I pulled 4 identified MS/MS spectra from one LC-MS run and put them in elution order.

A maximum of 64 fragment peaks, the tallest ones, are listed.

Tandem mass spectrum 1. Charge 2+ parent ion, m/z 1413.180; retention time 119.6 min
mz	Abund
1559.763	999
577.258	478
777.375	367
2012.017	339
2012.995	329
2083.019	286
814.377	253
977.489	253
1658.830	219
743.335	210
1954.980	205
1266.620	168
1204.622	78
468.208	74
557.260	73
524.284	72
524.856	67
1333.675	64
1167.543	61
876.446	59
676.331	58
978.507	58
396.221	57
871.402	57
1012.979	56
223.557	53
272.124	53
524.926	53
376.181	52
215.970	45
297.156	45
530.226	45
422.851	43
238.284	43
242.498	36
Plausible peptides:
1) N[+0.9840]GVVDAWAGPAQVPEEGAVTVTVGGSGGDK [near certain, 99%]
Mods: deamidation on N1 | Molecular formula: C121H189N33O45 | Explained intensity: 82% | Source protein: Leukosialin (SPN, P16150) | Order not fixed by the main ion series: N1-V3, V4-A6, P10-Q12, P14-E15, G17-V19, G24-S26, G27-K30
Peaks accounted for: 376.181: y4 | 577.258: y7 | 676.331: y8 | 777.375: y9 | 876.446: y10 | 977.489: y11 | 1204.622: y14 | 1333.675: y15 | 1559.763: y17 | 1658.830: y18 | 1954.980: y21 | 2012.017: y22 | 2083.019: y23 | 272.124: b3 | 557.260: b6 | 743.335: b7 | 814.377: b8 | 871.402: b9 | 1167.543: b12 | 1266.620: b13 | 468.208: b5-H2O | 297.156: internal PAQ

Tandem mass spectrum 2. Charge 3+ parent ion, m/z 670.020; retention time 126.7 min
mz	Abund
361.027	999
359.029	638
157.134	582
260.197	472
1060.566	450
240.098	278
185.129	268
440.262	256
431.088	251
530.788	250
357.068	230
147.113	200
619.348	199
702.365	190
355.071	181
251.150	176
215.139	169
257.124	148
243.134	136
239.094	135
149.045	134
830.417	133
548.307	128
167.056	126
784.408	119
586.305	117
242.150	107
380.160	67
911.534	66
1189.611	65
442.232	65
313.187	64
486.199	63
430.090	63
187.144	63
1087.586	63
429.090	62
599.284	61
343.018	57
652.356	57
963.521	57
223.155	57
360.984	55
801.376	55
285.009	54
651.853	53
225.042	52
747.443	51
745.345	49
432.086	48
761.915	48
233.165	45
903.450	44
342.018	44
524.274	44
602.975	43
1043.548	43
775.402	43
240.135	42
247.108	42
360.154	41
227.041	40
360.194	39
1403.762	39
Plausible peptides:
1) ALQQYTLEPSEKPFDLK via the M+1 peak [very likely, 85%]
2) ALQQ[+0.9840]YTLEPSEKPFDLK [long shot, 5%]
Mods: none | Molecular formula: C92H143N21O29 | Explained intensity: 37% | Source protein: Coatomer subunit gamma-1 (COPG1, Q9Y678) | Order not fixed by the main ion series: A1-L2, Q4-Y5, S10-E11, P13-D15
Peaks accounted for (best match): 147.113: y1 | 260.197: y2 | 619.348: y5 | 747.443: y6 | 963.521: y8 | 1060.566: y9 | 530.788: y9 2+ | 1189.611: y10 | 651.853: y11 2+ | 1403.762: y12 | 702.365: y12 2+ | 185.129: b2 | 313.187: b3 | 1043.548: y9-NH3 | 775.402: y13-NH3 2+ | 903.450: y15-NH3 2+ | 586.305: b5-H2O | 157.134: a2 | 360.154: internal PFD | 442.232: internal PSEK | 652.356: y11 2+ iso1

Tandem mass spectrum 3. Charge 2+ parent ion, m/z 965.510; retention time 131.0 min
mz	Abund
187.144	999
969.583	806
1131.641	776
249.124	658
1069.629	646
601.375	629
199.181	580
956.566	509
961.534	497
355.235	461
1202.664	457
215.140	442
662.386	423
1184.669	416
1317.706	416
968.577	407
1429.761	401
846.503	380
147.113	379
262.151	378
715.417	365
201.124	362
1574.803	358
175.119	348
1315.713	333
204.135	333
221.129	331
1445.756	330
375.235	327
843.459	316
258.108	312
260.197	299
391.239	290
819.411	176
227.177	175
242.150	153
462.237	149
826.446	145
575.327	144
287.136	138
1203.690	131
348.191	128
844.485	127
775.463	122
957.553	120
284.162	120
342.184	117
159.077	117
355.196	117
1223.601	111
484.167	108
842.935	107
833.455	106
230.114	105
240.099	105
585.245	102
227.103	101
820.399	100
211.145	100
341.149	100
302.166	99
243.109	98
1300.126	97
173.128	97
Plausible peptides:
1) IIQEQDAGLDALSSIISR via the M+1 peak [very likely, 85%]
Mods: none | Molecular formula: C82H141N23O30 | Explained intensity: 36% | Source protein: Syntaxin-8 (STX8, Q9UNK0) | Order not fixed by the main ion series: G8-L9, S13-I15
Peaks accounted for: 175.119: y1 | 262.151: y2 | 375.235: y3 | 662.386: y6 | 775.463: y7 | 846.503: y8 | 961.534: y9 | 1131.641: y11 | 1202.664: y12 | 1317.706: y13 | 1445.756: y14 | 1574.803: y15 | 227.177: b2 | 355.235: b3 | 1184.669: y12-H2O | 842.935: y16-H2O 2+ | 199.181: a2 | 242.150: internal AGL

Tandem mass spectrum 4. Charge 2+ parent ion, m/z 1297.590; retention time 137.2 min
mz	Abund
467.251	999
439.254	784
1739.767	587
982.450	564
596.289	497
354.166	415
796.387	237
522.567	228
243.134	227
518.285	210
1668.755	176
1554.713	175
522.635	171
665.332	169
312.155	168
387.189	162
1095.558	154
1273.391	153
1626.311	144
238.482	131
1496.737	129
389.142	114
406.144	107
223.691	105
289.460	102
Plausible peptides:
1) [-17.0265]-QELIEC[+57.0215]VANSDEQLGEMFLEEK [very likely, 90%]
Mods: cyclisation to pyroglutamate on the N-terminus and carbamidomethylation on C6 | Molecular formula: C110H172N26O42S2 | Explained intensity: 75% | Source protein: Elongation factor G, mitochondrial (GFM1, Q96RP9) | Order not fixed by the main ion series: Q1-L3, C6-V7, S10-Q13, G15-E16, M17-F18, L19-K22
Peaks accounted for: 518.285: y4 | 796.387: y6 | 982.450: y8 | 1095.558: y9 | 1554.713: y13 | 1668.755: y14 | 1739.767: y15 | 354.166: b3 | 467.251: b4 | 596.289: b5 | 387.189: y3-H2O | 439.254: a4 | 243.134: internal EL

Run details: The biological source of the sample is Homo sapiens. The sample: material: erythroid cells differentiated from umbilical cord blood; fraction: SCX fraction 4; method: label-free, Q Exactive. The peptides come from proteins digested with trypsin. Frag. method: HCD.